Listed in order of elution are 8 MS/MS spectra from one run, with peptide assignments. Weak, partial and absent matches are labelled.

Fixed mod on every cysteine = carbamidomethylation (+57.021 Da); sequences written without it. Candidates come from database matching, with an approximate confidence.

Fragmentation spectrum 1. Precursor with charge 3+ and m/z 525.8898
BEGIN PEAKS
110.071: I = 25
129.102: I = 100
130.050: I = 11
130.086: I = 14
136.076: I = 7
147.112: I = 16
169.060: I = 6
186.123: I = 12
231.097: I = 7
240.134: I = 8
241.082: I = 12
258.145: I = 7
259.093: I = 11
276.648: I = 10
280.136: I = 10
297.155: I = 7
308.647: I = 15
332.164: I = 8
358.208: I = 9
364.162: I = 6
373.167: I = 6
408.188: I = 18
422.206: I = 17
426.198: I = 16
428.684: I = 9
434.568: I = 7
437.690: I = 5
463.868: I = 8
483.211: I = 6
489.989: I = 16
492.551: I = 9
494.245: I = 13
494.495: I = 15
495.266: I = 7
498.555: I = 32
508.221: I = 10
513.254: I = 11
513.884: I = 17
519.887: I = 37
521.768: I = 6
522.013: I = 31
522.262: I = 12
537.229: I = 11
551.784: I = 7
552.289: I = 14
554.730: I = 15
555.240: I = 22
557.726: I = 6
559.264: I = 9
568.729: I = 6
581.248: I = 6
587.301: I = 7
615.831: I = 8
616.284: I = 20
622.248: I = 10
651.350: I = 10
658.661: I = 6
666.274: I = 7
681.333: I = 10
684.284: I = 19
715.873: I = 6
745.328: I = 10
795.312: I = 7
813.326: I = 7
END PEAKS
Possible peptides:
#1 EGKEEEEEGHM[Oxidation]QK (near certain, 99%)
Calculated mass: 1574.6519 Da
Precursor error: -2.7 ppm
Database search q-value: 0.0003
Fragment assignments:
147.112,y1
422.206,y3
559.264,y4
280.136,y4²⁺
616.284,y5
308.647,y5²⁺
745.328,y6
373.167,y6²⁺
437.690,y7²⁺
463.868,y11³⁺
129.102,y1-H2O
130.086,y1-NH3
258.145,y2-NH3
358.208,y3-CH4SO
495.266,y4-CH4SO
552.289,y5-CH4SO
276.648,y5-CH4SO²⁺
681.333,y6-CH4SO
364.162,y6-H2O²⁺
428.684,y7-H2O²⁺
557.726,y9-H2O²⁺
622.248,y10-H2O²⁺
169.060,b2-H2O
297.155,b3-H2O
426.198,b4-H2O
555.240,b5-H2O
684.284,b6-H2O
813.326,b7-H2O
568.729,b10-H2O²⁺
519.887,precursor-H2O³⁺
110.071,immonium H

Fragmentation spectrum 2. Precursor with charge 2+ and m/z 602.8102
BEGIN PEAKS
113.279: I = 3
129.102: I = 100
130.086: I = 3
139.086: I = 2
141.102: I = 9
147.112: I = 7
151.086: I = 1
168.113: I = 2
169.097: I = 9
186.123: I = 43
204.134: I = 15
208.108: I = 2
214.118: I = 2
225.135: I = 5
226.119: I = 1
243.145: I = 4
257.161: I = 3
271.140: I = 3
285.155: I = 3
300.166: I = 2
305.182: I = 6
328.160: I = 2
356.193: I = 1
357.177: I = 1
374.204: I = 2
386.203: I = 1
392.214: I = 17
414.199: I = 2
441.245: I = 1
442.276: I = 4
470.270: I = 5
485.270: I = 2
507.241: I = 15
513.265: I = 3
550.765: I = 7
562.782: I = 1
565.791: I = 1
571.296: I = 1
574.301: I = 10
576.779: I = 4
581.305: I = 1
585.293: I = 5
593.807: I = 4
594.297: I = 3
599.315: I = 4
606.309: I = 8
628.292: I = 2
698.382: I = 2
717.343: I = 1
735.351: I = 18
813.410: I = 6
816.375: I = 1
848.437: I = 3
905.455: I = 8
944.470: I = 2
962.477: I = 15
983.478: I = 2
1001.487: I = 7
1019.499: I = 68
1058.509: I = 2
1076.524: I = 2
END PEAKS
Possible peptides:
#1 GKGGGIEVDSTGK (near certain, 99%)
Calculated mass: 1203.6095 Da
Precursor error: -3.1 ppm
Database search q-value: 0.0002
Organism: Glycine max
Fragment assignments:
147.112,y1
204.134,y2
305.182,y3
392.214,y4
507.241,y5
606.309,y6
735.351,y7
848.437,y8
905.455,y9
962.477,y10
1019.499,y11
574.301,y12²⁺
186.123,b2
243.145,b3
300.166,b4
470.270,b6
599.315,b7
698.382,b8
813.410,b9
1001.487,b11
1058.509,b12
129.102,y1-H2O
130.086,y1-NH3
374.204,y4-H2O
717.343,y7-H2O
944.470,y10-H2O
565.791,y12-NH3²⁺
168.113,b2-H2O
169.097,b2-NH3
225.135,b3-H2O
226.119,b3-NH3
581.305,b7-H2O
983.478,b11-H2O
442.276,a6
593.807,precursor-H2O²⁺
594.297,precursor-NH3²⁺
285.155,internal GGGI
357.177,internal GGIE

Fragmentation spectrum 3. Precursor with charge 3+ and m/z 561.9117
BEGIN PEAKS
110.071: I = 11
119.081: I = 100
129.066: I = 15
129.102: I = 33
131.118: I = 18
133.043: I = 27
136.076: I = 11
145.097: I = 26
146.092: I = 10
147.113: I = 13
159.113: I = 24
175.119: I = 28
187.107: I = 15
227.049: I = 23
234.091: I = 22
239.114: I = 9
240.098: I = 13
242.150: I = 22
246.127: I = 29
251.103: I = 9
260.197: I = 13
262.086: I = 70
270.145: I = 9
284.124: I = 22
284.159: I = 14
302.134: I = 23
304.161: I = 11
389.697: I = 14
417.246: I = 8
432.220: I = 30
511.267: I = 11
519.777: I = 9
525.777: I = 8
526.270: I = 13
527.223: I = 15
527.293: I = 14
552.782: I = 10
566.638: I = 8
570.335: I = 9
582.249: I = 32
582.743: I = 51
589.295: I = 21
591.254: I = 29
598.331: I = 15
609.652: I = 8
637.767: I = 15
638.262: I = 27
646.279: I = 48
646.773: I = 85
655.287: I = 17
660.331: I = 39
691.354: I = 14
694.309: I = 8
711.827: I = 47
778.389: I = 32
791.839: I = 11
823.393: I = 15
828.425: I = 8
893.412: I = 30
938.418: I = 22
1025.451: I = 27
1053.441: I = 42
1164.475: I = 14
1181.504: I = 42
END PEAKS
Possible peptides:
#1 TCLQQCDSMKQER (near certain, 99%)
Calculated mass: 1682.7175 Da
Precursor error: -2.5 ppm
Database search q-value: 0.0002
Fragment assignments:
175.119,y1
304.161,y2
432.220,y3
691.354,y5
778.389,y6
389.697,y6²⁺
893.412,y7
1053.441,y8
527.223,y8²⁺
1181.504,y9
591.254,y9²⁺
655.287,y10²⁺
711.827,y11²⁺
791.839,y12²⁺
262.086,b2
1164.475,y9-NH3
582.249,y9-H2O²⁺
582.743,y9-NH3²⁺
646.279,y10-H2O²⁺
646.773,y10-NH3²⁺
234.091,a2
242.150,internal LQ
133.043,immonium C(cam)
Apparently also in the isolation window: VSDYAGDAAQK [z=2] - y1 147.113, b2 187.107, b3 302.134, y4 417.246, y6 589.295, y7 660.331, y8 823.393, y9 938.418, y10 1025.451

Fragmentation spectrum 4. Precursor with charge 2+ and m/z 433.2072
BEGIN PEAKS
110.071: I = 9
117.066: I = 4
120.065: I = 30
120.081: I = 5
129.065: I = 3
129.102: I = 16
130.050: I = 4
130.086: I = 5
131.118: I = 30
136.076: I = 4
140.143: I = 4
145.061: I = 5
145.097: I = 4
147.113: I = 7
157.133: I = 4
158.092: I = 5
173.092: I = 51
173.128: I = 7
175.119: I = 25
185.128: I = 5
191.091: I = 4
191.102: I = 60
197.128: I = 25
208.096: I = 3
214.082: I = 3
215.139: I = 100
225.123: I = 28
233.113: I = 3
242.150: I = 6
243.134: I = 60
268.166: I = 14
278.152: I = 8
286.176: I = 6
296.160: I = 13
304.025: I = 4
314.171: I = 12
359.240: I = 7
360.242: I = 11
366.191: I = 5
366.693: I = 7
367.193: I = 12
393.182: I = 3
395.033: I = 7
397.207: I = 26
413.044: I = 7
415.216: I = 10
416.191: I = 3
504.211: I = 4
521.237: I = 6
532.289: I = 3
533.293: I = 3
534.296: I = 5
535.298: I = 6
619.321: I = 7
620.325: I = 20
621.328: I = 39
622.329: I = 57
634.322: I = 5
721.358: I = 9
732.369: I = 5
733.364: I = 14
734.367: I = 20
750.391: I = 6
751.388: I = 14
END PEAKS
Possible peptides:
#1 GSSLQDMK (very likely, 90%)
Calculated mass: 864.4011 Da
Precursor error: -1.5 ppm
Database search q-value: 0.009
Organism: Glycine max
Fragment assignments:
147.113,y1
278.152,y2
393.182,y3
521.237,y4
634.322,y5
721.358,y6
145.061,b2
129.102,y1-H2O
130.086,y1-NH3
504.211,y4-NH3
214.082,b3-H2O
117.066,a2

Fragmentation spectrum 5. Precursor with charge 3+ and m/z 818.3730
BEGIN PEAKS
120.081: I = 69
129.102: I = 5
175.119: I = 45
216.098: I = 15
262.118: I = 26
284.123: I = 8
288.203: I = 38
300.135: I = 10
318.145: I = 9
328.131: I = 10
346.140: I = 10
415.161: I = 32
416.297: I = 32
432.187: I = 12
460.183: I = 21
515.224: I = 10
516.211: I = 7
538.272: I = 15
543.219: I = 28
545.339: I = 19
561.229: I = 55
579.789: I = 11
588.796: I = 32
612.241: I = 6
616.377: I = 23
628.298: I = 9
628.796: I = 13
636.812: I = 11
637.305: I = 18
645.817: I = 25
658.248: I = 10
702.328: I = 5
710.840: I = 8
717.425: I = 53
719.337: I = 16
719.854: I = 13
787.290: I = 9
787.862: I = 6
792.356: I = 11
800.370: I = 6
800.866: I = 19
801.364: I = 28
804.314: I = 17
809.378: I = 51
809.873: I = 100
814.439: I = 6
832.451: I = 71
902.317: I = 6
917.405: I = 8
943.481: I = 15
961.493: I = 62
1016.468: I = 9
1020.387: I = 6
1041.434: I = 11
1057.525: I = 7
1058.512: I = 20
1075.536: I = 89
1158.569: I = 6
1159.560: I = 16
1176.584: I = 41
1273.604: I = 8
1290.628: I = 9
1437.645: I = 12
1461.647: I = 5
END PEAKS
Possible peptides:
#1 TSDAKDPMAVPADLGYDENCKR (toss-up, 60%)
Fragment assignments:
175.119,y1
1041.434,y8
1437.645,y12
719.337,y12²⁺
917.405,b9
1016.468,b10

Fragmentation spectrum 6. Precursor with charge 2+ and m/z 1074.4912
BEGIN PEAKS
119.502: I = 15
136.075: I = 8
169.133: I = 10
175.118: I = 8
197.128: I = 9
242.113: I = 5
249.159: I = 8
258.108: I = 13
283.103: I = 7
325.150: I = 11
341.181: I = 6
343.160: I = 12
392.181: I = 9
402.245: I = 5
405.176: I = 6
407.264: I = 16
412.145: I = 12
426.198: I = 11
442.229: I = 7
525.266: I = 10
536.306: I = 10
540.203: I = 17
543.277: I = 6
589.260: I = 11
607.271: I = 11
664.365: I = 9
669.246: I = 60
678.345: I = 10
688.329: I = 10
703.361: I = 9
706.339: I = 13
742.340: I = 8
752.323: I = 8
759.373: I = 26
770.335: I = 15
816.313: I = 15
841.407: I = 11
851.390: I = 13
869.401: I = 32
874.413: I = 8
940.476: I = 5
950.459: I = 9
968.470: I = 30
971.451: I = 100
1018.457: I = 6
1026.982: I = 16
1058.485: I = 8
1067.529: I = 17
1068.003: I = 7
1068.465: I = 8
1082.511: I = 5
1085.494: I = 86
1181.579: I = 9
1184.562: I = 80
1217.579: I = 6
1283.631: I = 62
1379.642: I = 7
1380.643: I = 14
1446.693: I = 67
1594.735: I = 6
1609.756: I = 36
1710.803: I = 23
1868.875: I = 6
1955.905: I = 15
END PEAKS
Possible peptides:
#1 IYDYDVYNDLGNPDKSEK (toss-up, 60%)
Fragment assignments:
703.361,y6
874.413,y8
1379.642,y12
392.181,b3
1085.494,y10-NH3
249.159,a2
136.075,immonium Y

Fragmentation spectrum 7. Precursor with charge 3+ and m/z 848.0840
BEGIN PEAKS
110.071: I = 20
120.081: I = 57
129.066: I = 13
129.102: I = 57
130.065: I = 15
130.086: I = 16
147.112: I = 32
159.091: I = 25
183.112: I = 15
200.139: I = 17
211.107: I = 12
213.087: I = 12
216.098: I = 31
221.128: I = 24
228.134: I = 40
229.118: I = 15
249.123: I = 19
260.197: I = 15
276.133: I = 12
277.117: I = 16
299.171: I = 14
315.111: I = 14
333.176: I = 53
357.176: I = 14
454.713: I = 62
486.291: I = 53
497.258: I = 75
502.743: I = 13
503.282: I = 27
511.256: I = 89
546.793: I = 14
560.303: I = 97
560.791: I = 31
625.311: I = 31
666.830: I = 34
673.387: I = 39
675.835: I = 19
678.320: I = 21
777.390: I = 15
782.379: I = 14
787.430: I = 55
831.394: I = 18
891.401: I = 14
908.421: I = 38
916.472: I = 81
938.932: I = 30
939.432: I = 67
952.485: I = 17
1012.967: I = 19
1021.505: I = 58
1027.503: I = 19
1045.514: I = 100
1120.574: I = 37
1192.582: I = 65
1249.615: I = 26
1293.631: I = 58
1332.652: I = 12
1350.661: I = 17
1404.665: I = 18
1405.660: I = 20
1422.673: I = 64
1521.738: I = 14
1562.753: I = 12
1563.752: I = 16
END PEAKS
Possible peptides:
#1 TNKPHESNIVETFEENLGGIGEK (near certain, 99%)
Calculated mass: 2541.2347 Da
Precursor error: -1.8 ppm
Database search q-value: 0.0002
Organism: Glycine max
Fragment assignments:
147.112,y1
333.176,y3
503.282,y5
560.303,y6
673.387,y7
787.430,y8
916.472,y9
1045.514,y10
1192.582,y11
1293.631,y12
1422.673,y13
1521.738,y14
216.098,b2
221.128,b4²⁺
908.421,b8
454.713,b8²⁺
1021.505,b9
511.256,b9²⁺
1120.574,b10
560.791,b10²⁺
1249.615,b11
625.311,b11²⁺
1350.661,b12
675.835,b12²⁺
129.102,y1-H2O
130.086,y1-NH3
1027.503,y10-H2O
1404.665,y13-H2O
891.401,b8-NH3
502.743,b9-NH3²⁺
1332.652,b12-H2O
666.830,b12-H2O²⁺
200.139,internal NI-CO
211.107,internal VE-H2O
228.134,internal NI
229.118,internal VE
249.123,internal TF
277.117,internal FE
357.176,internal ENL
678.320,internal PHESNI
110.071,immonium H
120.081,immonium F
1405.660,y13-H2O 13C

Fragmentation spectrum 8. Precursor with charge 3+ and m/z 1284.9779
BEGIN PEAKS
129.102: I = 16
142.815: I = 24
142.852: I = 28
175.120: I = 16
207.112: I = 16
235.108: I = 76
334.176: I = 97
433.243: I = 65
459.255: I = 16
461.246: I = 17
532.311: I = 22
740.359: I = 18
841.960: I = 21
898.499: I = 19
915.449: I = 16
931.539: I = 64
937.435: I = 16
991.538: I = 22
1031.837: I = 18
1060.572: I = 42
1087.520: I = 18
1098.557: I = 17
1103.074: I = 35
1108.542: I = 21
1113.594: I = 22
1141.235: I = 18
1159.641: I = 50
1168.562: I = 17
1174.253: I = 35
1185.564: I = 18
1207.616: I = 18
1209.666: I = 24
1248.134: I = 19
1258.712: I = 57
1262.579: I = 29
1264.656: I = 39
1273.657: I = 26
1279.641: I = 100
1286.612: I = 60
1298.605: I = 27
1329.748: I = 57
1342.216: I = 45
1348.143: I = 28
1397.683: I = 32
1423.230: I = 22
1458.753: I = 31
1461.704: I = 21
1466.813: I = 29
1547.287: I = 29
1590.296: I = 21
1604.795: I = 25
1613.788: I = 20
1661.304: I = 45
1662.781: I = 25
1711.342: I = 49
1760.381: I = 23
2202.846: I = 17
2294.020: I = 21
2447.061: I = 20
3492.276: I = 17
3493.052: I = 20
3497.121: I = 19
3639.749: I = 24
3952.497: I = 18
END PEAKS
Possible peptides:
#1 AYVVVNDSCYHQLVSHWLNTHAVVEPFIIATNR (very likely, 90%)
Calculated mass: 3851.9206 Da
Precursor error: -2.3 ppm
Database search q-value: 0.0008
Fragment assignments:
175.120,y1
461.246,y4
931.539,y8
1060.572,y9
1159.641,y10
1258.712,y11
1329.748,y12
1466.813,y13
1103.074,y19²⁺
1423.230,y24²⁺
1661.304,y28²⁺
1760.381,y30²⁺
235.108,b2
334.176,b3
433.243,b4
532.311,b5
1262.579,b21²⁺
1461.704,b25²⁺
1264.656,y22-NH3²⁺
1185.564,b20-NH3²⁺
207.112,a2

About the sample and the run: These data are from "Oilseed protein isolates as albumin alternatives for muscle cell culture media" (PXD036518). Experimental condition: organism: Glycine max; material: soybean protein isolate; extract: alkaline extraction, acid precipitation, soluble at pH 7.2, ultrafiltration 3 kDa. Digestion protease: trypsin. Fragmentation by HCD; spectra measured on Orbitrap Exploris 480.